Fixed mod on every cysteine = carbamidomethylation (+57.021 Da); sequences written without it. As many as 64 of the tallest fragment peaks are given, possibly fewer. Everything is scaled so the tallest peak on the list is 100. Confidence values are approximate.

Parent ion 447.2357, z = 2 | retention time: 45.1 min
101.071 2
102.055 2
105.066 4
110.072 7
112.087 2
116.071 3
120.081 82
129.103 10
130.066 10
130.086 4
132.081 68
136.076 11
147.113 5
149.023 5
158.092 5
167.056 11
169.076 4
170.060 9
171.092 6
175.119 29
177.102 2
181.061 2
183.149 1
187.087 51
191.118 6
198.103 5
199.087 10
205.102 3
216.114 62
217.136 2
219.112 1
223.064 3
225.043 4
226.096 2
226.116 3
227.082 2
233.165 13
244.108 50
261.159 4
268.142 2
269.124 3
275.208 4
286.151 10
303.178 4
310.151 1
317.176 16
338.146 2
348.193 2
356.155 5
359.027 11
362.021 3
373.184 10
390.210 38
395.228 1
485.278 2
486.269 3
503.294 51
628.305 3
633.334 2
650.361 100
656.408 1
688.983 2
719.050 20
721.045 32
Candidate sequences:
- GWFLSQR, high
Mods: none; Theoretical neutral mass: 892.4555 Da; Share of listed intensity explained: 56%; Backbone bonds with an ion: 5 of 6; Observed mass: 892.457 Da
Annotation:
y5: 650.36
immonium F: 120.08
a2: 216.11
y4: 503.29
b2: 244.11
y3: 390.21
y1: 175.12
internal FL-CO: 233.17
y2-NH3: 286.15
y3-NH3: 373.18
y1-NH3: 158.09
y2: 303.18
internal FL: 261.16
y4-NH3: 486.27
immonium Q: 101.07
y5-NH3: 633.33
internal FLS: 348.19
b2-H2O: 226.10
immonium R-NH3: 112.09

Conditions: The sample: organism: Treponema pedis; material: cell pellet. The digestion used trypsin. For these measurements the instrument was Q Exactive.